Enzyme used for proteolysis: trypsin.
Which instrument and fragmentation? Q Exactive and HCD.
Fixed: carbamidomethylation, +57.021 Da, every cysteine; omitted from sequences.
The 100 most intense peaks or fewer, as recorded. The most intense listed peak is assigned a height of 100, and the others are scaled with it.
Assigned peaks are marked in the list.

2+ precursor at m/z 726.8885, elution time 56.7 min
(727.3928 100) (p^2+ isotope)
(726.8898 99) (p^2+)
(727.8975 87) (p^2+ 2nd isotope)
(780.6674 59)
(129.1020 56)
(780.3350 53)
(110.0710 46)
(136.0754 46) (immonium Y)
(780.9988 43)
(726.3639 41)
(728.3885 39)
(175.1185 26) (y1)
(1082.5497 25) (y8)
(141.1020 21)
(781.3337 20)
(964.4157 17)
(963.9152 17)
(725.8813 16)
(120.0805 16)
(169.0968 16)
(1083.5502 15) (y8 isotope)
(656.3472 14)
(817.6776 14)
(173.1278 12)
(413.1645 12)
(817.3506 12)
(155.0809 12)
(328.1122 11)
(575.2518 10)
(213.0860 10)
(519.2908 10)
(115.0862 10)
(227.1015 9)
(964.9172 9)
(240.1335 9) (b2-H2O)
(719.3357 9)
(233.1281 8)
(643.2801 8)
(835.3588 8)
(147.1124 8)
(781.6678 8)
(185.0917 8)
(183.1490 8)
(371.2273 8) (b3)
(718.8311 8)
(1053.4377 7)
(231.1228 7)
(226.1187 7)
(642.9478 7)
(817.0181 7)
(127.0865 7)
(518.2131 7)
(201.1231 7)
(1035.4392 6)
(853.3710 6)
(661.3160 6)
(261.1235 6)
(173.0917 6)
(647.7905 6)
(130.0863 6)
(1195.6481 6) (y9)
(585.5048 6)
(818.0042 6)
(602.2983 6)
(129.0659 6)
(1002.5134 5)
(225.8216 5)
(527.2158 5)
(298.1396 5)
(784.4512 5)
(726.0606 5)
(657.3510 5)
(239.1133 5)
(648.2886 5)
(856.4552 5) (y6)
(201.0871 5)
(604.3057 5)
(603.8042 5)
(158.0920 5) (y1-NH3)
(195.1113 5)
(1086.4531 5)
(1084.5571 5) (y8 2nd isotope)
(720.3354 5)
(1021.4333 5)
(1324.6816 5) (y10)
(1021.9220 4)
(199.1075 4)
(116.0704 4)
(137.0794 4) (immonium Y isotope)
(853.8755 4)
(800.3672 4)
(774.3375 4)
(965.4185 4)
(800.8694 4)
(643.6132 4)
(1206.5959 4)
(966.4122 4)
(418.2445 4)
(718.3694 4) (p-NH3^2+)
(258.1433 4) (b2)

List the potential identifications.
KELPEYYELIR 99%
Another precursor seems to contribute: MEKGEPYMSIQPAEDPDDYDDGFSMKHTATAR, 5+, precursor 727.32. Ions: 519.2908 (y5), 575.2518 (b5), 656.3472 (y6), 835.3588 (b7), 1002.5134 (y9), 1053.4377 (b9), 1206.5959 (y11)